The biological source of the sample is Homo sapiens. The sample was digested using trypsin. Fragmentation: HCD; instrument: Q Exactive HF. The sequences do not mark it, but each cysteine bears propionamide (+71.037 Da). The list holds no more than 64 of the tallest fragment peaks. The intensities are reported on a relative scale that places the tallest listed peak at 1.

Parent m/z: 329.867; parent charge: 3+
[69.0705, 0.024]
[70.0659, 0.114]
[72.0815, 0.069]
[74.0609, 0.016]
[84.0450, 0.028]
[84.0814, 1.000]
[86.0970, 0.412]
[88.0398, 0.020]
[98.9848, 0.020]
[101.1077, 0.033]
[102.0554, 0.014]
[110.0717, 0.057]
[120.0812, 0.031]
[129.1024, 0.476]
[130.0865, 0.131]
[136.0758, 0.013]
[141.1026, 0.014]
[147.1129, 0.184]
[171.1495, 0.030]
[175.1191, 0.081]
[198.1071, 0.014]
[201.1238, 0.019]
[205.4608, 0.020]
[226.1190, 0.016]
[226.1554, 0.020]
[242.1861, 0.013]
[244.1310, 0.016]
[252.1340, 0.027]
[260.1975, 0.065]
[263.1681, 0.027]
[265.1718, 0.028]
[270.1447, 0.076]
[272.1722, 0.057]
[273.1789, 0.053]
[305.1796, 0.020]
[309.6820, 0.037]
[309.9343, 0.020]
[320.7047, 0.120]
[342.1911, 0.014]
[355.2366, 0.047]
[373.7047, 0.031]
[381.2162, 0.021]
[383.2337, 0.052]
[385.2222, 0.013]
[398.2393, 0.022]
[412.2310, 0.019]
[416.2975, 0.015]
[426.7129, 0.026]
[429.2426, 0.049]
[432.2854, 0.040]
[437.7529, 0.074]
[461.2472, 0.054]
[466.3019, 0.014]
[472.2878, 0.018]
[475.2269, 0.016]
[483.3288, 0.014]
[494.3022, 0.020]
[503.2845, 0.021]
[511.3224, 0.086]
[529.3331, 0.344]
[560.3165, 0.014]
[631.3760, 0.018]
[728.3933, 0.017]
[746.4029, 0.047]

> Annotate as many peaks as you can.
y1 = 147.1129, y1++ = 74.0609, y2 = 260.1975, y4 = 503.2845, y5 = 631.3760, y6 = 746.4029, y6++ = 373.7047, y7++ = 437.7529, b2 = 242.1861, b6 = 728.3933, y1-H2O = 129.1024, y1-NH3 = 130.0865, y7-NH3++ = 429.2426, E-H2O immonium = 84.0450, K-NH3 immonium = 84.0814, L/I immonium = 86.0970, D immonium = 88.0398, K immonium = 101.1077, E immonium = 102.0554

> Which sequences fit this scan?
IKDKNELK (99%)

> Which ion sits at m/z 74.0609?
The peak at m/z 74.0609 is assigned to y1++, which represents the last residue (K), charge 2+.

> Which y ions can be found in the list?
y1, y2, y4, y5, y6 and y7.

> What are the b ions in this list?
b2 and b6.